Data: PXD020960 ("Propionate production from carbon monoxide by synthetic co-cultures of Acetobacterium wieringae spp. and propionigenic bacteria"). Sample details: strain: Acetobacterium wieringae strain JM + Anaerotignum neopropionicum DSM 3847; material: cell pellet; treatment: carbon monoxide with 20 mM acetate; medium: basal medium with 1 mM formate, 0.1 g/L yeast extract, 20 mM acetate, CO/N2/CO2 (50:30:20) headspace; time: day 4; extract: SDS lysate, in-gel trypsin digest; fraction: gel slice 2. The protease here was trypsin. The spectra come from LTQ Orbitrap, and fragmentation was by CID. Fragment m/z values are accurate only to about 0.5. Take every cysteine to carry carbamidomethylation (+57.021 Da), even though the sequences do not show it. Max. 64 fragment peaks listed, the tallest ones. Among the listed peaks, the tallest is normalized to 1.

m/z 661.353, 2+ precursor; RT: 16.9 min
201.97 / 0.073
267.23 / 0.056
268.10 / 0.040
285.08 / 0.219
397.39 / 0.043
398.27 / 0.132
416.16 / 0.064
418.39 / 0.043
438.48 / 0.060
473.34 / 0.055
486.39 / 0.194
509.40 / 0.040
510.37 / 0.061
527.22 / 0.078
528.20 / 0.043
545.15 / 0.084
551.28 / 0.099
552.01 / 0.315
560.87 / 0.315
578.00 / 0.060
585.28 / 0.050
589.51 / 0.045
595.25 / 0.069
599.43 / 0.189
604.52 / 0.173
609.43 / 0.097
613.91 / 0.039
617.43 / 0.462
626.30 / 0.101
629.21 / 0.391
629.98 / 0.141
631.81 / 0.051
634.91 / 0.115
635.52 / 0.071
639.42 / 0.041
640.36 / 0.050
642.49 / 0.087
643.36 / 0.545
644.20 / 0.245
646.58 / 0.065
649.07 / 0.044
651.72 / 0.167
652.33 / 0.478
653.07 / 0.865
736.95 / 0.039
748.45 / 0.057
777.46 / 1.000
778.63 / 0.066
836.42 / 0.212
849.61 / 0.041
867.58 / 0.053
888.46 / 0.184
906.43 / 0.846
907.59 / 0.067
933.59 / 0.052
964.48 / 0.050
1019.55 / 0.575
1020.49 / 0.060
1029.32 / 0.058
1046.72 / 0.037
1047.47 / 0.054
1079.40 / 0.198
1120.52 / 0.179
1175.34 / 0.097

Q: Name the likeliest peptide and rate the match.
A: NSTIEPELYKK [confident]

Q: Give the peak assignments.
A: y(4) 551.28 | y(6) 777.46 | y(7) 906.43 | y(8) 1019.55 | y(8)++ 510.37 | y(9) 1120.52 | y(9)++ 560.87 | y(10)++ 604.52 | b(2) 201.97 | b(4) 416.16 | b(5) 545.15 | b(9) 1047.47 | y(7)-H2O 888.46 | b(3)-H2O 285.08 | b(4)-H2O 398.27 | b(5)-H2O 527.22 | p-H2O++ 652.33 | y(6) M+1 778.63 | y(7) M+1 907.59 | y(8) M+1 1020.49

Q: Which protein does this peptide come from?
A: Citrate synthase (FXB42_05570, A0A5D0WTP2, Acetobacterium wieringae), residues 23 to 33 (not unique: other genes encoding it, 1).

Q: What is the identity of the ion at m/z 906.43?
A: The peak at m/z 906.43 is the ion y(7), which here means the last 7 residues (EPELYKK), charge 1+.